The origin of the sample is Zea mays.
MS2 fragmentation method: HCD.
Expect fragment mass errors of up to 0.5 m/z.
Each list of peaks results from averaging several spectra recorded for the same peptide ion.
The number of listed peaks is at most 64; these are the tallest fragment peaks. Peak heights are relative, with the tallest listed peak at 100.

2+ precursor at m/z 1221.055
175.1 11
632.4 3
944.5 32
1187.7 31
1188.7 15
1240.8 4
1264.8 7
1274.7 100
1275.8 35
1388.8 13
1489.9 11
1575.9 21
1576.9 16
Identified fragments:
| m/z | ion |
|---|---|
| 175.1 | y1 +R |
| 944.5 | y9 |
| 1187.7 | y12 +SGV |
| 1274.7 | y13 +S |
| 1575.9 | y16 +STI |
| 1188.7 | y12 13C |
| 1275.8 | y13 13C |
| 1576.9 | y16 13C |
Proposed peptides:
1) DTSC[Carbamidomethyl]PSAM[Oxidation]STISSGVNSAVAQQAR	possible